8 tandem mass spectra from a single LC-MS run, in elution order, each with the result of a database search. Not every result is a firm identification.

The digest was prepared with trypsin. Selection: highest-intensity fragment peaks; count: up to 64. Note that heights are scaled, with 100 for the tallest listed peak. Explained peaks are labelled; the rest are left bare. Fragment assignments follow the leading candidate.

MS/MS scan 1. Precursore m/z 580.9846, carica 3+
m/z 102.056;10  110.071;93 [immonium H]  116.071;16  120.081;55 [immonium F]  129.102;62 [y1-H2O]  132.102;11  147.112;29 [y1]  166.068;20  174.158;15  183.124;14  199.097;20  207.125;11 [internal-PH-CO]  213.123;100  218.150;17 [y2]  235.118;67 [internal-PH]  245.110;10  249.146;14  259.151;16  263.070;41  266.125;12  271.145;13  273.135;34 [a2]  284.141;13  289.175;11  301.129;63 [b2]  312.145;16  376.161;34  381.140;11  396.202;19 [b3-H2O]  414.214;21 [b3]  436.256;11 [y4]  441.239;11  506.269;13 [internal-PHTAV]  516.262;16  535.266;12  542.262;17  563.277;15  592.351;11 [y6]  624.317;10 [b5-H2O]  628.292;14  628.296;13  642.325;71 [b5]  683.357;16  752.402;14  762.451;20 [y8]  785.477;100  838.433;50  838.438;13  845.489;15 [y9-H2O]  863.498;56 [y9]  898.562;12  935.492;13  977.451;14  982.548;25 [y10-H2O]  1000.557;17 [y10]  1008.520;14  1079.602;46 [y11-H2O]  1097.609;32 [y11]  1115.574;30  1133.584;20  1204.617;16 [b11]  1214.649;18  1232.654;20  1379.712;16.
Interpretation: HYIIDPHTAVGVFAAK as its M+2 isotope
Certainty: very strong
Intensity explained: 49%

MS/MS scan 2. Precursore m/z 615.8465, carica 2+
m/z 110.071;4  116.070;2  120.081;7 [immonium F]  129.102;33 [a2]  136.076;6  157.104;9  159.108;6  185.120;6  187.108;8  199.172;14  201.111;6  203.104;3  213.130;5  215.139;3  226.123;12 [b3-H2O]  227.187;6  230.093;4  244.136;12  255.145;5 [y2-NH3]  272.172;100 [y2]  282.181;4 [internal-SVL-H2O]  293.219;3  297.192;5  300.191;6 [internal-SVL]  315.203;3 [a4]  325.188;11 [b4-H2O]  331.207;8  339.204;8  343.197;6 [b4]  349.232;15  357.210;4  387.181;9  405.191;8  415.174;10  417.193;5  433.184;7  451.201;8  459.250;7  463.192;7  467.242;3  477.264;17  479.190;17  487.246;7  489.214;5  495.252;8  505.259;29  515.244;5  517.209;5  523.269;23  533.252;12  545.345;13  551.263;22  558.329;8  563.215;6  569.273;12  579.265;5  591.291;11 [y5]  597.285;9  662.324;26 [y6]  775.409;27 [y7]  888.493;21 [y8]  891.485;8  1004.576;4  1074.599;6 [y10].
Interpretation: GVSVLIAGFDPR
Certainty: very strong
Intensity explained: 40%
Specificity: one end was not made by the enzyme

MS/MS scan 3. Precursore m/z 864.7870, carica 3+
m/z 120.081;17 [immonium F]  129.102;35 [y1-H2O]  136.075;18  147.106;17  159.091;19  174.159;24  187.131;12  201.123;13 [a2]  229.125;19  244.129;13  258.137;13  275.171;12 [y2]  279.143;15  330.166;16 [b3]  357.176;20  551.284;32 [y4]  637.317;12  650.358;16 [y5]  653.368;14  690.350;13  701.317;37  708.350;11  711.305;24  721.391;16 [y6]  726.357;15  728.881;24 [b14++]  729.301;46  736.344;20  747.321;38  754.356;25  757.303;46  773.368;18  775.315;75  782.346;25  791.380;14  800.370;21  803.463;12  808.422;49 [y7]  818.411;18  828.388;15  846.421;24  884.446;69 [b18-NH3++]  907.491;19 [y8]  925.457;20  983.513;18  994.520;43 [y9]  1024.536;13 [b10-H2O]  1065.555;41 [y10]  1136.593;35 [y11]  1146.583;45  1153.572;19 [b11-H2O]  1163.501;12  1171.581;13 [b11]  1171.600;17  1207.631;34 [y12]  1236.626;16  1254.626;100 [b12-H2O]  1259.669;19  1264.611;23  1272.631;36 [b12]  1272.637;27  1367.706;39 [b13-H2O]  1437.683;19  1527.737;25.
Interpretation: N(deam)LTPKPTSTTETIAAASVSAVFEQK
Certainty: very strong
Intensity explained: 43%

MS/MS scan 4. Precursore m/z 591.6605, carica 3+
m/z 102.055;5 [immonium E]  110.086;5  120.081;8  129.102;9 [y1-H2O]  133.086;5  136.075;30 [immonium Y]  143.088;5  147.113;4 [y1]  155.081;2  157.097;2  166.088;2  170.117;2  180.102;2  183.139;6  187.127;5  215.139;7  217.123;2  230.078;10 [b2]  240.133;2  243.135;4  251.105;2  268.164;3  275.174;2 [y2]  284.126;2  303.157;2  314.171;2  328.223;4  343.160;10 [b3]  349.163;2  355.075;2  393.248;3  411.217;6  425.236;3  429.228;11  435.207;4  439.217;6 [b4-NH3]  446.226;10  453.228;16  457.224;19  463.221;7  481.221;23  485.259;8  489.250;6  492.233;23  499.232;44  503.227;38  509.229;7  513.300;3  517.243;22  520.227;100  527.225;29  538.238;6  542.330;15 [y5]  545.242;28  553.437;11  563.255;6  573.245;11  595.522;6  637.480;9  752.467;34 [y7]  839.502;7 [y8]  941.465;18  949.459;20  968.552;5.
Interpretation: NDILLEAYSPLGPLQK as its M+2 isotope
Certainty: moderate

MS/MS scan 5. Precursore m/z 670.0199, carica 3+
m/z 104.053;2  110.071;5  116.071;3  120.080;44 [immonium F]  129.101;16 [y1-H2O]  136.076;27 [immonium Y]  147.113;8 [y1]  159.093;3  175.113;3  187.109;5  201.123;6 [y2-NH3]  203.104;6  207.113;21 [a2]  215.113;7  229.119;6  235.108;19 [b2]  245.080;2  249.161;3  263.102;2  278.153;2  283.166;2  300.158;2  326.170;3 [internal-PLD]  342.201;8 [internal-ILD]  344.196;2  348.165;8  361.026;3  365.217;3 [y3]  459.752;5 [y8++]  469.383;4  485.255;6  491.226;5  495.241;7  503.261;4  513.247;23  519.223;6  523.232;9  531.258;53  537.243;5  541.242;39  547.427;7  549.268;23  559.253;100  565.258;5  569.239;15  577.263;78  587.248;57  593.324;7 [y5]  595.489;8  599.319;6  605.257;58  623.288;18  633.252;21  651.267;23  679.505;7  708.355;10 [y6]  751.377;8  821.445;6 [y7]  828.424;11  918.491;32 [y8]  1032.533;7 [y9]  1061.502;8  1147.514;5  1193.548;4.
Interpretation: AYILDLANTNPLDVEFAK as its M+1 isotope
Certainty: strong
Intensity explained: 24%

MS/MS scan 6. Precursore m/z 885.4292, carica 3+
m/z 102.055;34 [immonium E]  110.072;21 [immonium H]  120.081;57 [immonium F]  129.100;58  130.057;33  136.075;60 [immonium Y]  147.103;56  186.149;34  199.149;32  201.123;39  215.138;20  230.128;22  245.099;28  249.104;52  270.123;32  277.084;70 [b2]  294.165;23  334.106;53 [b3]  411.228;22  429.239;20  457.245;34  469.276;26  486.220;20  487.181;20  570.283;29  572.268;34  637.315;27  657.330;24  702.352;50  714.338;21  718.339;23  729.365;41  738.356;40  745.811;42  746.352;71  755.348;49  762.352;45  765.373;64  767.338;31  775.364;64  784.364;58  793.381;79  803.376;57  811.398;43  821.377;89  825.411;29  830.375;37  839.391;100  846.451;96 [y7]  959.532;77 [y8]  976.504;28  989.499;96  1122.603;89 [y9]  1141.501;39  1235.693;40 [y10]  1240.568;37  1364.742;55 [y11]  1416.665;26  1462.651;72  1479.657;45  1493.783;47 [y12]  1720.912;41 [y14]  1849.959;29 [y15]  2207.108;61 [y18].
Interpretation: M(ox)EGLEDLENLEELYLSHNFITK as its M+1 isotope
Certainty: very strong
Intensity explained: 29%

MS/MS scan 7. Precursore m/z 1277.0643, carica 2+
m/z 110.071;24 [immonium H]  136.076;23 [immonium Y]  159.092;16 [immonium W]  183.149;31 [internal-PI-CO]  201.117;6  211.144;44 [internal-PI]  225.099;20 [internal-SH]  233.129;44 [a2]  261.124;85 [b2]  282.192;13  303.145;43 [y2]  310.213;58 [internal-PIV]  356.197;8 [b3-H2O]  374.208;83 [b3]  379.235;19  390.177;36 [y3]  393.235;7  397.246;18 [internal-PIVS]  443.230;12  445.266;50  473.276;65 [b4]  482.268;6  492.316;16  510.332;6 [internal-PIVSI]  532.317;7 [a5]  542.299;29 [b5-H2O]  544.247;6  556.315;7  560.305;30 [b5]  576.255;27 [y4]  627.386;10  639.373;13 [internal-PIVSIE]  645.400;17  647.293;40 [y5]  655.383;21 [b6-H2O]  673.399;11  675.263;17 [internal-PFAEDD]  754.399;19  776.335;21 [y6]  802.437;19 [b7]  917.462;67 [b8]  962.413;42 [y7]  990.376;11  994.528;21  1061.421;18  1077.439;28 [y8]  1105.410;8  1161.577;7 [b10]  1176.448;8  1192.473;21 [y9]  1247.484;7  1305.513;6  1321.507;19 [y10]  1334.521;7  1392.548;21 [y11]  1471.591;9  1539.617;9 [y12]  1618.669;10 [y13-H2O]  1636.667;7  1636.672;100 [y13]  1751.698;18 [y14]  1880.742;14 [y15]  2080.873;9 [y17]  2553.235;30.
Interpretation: YPIVSIEDPFAEDDWEAWSHF
Certainty: very strong
Intensity explained: 78%
Specificity: one end was not made by the enzyme

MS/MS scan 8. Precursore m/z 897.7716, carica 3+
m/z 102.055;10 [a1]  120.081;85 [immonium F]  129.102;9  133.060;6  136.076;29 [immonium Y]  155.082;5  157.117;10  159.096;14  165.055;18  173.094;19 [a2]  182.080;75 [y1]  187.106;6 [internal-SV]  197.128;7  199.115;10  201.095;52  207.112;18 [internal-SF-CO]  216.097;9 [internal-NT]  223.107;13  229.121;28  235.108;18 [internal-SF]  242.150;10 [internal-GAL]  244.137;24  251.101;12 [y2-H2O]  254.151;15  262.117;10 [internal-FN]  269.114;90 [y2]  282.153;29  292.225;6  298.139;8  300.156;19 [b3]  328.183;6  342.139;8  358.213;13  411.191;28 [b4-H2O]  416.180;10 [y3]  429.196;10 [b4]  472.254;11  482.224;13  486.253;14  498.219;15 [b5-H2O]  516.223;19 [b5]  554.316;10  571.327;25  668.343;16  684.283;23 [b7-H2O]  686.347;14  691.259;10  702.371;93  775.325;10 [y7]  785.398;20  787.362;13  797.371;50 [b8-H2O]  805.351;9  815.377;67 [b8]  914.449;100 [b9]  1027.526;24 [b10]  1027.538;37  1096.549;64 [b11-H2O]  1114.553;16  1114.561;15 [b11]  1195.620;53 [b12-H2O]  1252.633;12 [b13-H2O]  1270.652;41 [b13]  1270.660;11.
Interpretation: EAVESADLVLSVGALLSDFNTGSFSY
Certainty: strong
Intensity explained: 62%
Specificity: one end was not made by the enzyme